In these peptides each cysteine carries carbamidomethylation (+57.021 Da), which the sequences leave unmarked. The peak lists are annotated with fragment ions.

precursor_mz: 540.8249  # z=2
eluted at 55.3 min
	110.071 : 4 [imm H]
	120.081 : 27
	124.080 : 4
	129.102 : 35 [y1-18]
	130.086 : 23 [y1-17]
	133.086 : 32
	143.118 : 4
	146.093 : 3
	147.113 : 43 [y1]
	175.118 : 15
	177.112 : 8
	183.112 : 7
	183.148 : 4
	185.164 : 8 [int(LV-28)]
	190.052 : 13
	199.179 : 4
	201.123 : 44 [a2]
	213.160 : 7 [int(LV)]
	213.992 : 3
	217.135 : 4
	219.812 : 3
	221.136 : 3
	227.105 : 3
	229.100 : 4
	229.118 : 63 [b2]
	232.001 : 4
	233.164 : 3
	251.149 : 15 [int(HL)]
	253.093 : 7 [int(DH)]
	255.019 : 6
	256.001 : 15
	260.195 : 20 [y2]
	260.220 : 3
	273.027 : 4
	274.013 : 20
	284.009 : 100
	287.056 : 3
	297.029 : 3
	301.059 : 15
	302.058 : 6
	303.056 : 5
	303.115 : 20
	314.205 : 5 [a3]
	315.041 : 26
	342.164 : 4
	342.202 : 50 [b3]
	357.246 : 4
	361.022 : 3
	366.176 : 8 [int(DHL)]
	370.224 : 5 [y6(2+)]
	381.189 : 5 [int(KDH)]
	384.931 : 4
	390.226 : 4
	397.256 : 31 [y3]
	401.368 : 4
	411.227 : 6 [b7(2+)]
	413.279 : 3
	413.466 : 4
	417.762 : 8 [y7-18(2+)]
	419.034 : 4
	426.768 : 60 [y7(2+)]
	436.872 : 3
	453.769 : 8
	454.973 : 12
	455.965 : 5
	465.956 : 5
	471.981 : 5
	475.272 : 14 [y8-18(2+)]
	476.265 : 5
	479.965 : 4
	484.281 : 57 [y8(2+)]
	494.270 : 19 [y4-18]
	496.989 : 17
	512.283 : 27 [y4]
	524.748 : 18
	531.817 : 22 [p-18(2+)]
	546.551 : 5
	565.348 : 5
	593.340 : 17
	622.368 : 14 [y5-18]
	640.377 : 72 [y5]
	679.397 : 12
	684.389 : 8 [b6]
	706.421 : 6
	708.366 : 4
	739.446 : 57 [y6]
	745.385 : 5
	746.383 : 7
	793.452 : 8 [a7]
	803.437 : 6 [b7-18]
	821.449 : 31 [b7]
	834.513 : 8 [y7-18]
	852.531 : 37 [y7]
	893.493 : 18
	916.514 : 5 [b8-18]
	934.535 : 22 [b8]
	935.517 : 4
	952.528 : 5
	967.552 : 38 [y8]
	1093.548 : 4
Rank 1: IDLVKDHLK
Confidence: firm
Modifications: none | Intensity explained: 60% | Cleavages seen: 8 of 8 | Protein's organism: Homo sapiens | Neutral mass: 1079.635 Da | Order not shown by the fragments: none

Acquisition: The biological material was derived from Homo sapiens. Fragmentation was carried out by HCD.